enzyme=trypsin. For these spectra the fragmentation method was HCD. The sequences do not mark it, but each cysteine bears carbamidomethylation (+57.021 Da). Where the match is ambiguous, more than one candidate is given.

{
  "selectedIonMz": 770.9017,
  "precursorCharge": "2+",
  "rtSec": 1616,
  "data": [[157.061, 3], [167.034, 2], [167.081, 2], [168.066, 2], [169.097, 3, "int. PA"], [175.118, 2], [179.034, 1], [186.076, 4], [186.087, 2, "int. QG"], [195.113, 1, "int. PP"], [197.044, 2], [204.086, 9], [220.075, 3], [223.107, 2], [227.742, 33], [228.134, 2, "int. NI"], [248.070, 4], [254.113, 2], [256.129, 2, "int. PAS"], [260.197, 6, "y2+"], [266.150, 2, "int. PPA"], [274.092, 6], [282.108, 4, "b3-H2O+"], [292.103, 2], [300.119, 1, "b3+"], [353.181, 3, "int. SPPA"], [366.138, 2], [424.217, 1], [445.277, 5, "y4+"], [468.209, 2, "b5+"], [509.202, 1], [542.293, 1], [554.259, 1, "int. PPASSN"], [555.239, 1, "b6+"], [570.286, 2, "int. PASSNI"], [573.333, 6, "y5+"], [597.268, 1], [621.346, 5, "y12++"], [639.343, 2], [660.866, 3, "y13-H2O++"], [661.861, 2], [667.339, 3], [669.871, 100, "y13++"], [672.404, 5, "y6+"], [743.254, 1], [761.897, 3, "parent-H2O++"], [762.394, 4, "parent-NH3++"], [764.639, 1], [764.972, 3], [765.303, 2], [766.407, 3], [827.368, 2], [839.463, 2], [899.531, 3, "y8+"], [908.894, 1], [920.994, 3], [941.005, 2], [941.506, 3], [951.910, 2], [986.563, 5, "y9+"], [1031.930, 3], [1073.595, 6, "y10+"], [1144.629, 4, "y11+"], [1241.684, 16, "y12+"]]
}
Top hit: DSPPASSNIVQGQIK [almost certain, 99%]
Mods: none
Monoisotopic mass: 1539.7893 Da
Share of listed intensity explained: 62%
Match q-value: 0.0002
Neutral mass: 1539.789 Da